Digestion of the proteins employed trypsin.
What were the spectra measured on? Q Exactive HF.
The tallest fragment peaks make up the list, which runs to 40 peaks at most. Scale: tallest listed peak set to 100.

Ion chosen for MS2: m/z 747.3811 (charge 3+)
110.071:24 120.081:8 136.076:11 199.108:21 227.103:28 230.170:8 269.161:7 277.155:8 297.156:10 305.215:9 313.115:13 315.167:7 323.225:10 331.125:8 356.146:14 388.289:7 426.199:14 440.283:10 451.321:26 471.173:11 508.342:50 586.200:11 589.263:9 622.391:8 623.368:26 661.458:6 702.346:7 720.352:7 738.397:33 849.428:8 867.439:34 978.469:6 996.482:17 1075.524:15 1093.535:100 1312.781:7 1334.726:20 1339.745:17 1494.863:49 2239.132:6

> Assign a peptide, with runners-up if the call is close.
1. ENSIYLIGGSIPEEDDGK[TMTpro] [99%]

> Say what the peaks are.
mz,ion
136.076,Imm-Y
199.108,internal-PE-28
227.103,internal-PE
277.155,internal-IY
297.156,internal-NSI-18
305.215,tag ion
313.115,b3-18
315.167,internal-NSI
331.125,b3
356.146,internal-PEE
426.199,b4-18
451.321,y1
471.173,internal-PEED
508.342,y2
586.200,internal-PEEDD
589.263,b5-18
623.368,y3
702.346,b6-18
720.352,b6
738.397,y4
849.428,y5-18
867.439,y5
978.469,y6-18
996.482,y6
1075.524,y7-18
1093.535,y7